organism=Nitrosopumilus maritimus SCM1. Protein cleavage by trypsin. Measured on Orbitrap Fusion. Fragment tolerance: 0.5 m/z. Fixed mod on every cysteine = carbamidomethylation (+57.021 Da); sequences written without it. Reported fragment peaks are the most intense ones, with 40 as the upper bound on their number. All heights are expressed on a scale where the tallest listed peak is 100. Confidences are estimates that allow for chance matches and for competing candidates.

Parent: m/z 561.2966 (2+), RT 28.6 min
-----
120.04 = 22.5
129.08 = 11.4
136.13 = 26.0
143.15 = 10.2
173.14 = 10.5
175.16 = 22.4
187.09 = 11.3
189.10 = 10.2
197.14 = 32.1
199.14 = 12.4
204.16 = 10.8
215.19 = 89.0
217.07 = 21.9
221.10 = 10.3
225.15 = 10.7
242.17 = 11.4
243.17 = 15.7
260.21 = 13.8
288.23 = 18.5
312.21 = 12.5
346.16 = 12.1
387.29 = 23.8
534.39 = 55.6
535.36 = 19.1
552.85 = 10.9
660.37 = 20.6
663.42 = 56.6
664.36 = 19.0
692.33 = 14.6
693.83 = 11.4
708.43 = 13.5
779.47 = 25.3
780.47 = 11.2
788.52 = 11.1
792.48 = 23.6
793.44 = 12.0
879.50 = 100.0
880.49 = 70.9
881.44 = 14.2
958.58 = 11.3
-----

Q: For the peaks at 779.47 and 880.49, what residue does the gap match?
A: It works out to 101.02, which fits threonine (T) (residue mass 101.05).

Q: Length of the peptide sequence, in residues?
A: The peptide has 11 residues.

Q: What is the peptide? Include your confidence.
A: GALTAEFLDGK (0.90); else ELSEEFVLR (0.05)
More than one sequence is compatible with the scan.

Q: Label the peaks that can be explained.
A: y2 at 204.16, y6 at 708.43, y7 at 779.47, y8 at 880.49, b2 at 129.08, b3 at 242.17, y2-NH3 at 187.09, Imm-F at 120.04, y7 isotope at 780.47, y8 isotope at 881.44

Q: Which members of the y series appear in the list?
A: y2, y6, y7 and y8.

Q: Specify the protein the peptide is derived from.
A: Kelch repeat protein (Nmar_1666, A9A1P7), residues 134 to 144.

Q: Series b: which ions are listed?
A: b2 and b3.

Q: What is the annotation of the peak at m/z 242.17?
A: The peak at m/z 242.17 is assigned to b3, which represents the first 3 residues (GAL), charge 1+.